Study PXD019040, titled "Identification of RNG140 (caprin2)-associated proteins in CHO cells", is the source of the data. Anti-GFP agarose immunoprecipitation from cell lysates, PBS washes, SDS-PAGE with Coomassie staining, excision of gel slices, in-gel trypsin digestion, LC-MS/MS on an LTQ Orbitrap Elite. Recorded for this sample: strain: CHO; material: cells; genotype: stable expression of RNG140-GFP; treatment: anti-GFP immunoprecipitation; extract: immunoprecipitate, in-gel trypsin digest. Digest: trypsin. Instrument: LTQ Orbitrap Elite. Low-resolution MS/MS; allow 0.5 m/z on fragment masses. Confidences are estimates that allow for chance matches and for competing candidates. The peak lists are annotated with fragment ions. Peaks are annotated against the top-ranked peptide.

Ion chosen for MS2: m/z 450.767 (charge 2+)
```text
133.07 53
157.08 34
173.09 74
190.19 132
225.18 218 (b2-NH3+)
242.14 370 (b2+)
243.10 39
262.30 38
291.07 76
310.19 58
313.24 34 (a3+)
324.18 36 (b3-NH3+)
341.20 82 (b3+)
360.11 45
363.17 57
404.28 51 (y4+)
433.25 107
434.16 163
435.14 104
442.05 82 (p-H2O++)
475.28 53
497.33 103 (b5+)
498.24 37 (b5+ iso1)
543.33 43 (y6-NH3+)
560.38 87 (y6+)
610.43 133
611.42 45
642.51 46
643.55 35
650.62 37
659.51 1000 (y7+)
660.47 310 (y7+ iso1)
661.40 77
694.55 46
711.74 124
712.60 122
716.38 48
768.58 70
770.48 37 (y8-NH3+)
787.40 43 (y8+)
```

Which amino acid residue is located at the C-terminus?
Threonine (T)

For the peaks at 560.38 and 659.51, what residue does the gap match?
Observed difference: 99.13. Matching residue: valine (V). Residue mass: 99.07.

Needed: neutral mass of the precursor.
The expression (m/z − 1.00728) × 2 evaluates to 899.519 Da.

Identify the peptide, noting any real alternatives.
LQVVGRAGT (0.99)

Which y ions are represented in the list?
y4, y6, y7 and y8.

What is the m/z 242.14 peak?
Peak m/z 242.14 -> b2+: the first 2 residues (LQ), charge 1+.

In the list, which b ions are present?
b2, b3 and b5.

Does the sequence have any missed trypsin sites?
Cleavage did not occur after R6; the total is 1.